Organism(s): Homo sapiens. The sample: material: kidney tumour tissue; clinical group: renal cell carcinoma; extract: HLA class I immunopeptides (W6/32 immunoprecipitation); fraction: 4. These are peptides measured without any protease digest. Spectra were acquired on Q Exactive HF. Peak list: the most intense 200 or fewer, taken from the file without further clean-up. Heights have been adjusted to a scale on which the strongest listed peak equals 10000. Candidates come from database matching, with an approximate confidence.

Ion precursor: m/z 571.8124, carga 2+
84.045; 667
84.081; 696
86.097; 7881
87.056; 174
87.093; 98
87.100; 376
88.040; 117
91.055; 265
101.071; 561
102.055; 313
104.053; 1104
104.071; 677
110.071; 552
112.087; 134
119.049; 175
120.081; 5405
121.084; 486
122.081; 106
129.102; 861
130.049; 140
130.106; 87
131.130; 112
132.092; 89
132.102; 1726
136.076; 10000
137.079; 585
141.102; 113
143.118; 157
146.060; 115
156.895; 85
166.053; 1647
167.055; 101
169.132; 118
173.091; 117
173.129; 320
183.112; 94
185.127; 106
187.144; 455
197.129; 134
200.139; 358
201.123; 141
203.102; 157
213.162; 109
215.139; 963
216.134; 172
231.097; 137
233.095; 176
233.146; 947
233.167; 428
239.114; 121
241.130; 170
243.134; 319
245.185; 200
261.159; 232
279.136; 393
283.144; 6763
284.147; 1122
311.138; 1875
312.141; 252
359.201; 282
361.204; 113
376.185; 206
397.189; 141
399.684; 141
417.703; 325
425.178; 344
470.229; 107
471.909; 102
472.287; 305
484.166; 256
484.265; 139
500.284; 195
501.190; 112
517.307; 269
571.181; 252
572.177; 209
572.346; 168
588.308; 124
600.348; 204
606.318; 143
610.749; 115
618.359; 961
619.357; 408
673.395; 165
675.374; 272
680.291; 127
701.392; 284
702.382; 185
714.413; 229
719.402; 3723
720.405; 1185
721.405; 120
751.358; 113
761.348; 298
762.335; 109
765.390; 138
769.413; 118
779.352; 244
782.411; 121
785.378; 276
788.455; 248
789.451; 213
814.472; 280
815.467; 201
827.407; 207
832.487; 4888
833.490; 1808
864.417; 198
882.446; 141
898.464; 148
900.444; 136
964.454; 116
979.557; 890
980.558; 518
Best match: YFLTTRQTL, almost certain, 99%
PTMs: none
Elemental formula: C53H83N13O15
Mass error: -2.5 ppm
Share of listed intensity explained: 76%
Bonds covered: 8 of 8
Protein: BTB/POZ domain-containing protein KCTD5 (KCTD5, Q9NXV2)
Observed mass: 1141.610 Da
Fragment ions: {"132.102": "y1", "233.146": "y2", "361.204": "y3", "517.307": "y4", "618.359": "y5", "719.402": "y6", "832.487": "y7", "979.557": "y8", "311.138": "b2", "782.411": "b6", "215.139": "y2-H2O", "500.284": "y4-NH3", "600.348": "y5-H2O", "701.392": "y6-H2O", "702.382": "y6-NH3", "814.472": "y7-H2O", "765.390": "b6-NH3", "283.144": "a2", "203.102": "int(TT)", "261.159": "int(FL)", "359.201": "int(TTR)", "472.287": "int(LTTR)", "84.045": "imm. Q-NH3", "86.097": "imm. L/I", "101.071": "imm. Q", "112.087": "imm. R-NH3", "120.081": "imm. F", "136.076": "imm. Y", "87.100": "imm. L/I isotope", "121.084": "imm. F isotope", "137.079": "imm. Y isotope", "284.147": "a2 isotope", "312.141": "b2 isotope", "619.357": "y5 isotope", "720.405": "y6 isotope", "721.405": "y6 2nd isotope", "833.490": "y7 isotope", "980.558": "y8 isotope"}